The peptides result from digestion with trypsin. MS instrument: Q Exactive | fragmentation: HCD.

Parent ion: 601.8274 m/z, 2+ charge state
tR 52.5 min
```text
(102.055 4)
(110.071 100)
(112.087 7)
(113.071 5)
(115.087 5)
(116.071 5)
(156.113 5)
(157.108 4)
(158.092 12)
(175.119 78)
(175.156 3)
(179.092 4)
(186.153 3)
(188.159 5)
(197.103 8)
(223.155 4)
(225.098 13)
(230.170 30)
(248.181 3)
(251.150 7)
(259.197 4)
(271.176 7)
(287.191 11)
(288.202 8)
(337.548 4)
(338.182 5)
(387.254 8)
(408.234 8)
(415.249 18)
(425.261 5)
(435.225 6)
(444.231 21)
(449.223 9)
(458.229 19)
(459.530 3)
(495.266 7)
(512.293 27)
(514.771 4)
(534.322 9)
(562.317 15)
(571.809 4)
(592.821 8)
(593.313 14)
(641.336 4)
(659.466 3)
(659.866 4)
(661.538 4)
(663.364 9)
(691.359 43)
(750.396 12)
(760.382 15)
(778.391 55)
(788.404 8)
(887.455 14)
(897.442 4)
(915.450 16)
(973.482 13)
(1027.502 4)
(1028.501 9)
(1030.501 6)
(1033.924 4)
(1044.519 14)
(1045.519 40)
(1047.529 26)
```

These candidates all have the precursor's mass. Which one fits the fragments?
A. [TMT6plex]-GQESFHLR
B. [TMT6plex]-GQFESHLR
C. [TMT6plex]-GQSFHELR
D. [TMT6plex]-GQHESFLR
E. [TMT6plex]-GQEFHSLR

B
Count the b and y ions that match: 10 for A, 14 for B, 8 for C, 8 for D and 10 for E.

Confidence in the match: 0.99
Matched peaks:
| m/z | ion |
|---|---|
| 110.071 | Imm-H |
| 175.119 | y1 |
| 778.391 | b5 |
| 691.359 | b4 |
| 230.170 | cleaved tag |
| 512.293 | y4 |
| 458.229 | b6^2 |
| 415.249 | b2 |
| 915.450 | b6 |
| 562.317 | b3 |
| 760.382 | b5-18 |
| 593.313 | prec-17^2 |
| 887.455 | a6 |
| 225.098 | internal-SH |
| 158.092 | y1-17 |
| 750.396 | a5 |
| 287.191 | b1 |
| 663.364 | a4 |
| 534.322 | a3 |
| 449.223 | b6-18^2 |
| 387.254 | a2 |
| 408.234 | y3-17 |
| 197.103 | internal-SH-28 |
| 288.202 | y2 |
| 788.404 | y6 |
| 592.821 | prec-18^2 |
| 271.176 | y2-17 |
| 251.150 | internal-HL |
| 112.087 | Imm-R-17 |
| 495.266 | y4-17 |
| 425.261 | y3 |
| 338.182 | internal-SHL |
| 223.155 | internal-HL-28 |
| 897.442 | b6-18 |
| 157.108 | y1-18 |
| 641.336 | y5 |
| 102.055 | Imm-E |
| 259.197 | a1 |
| 514.771 | b7^2 |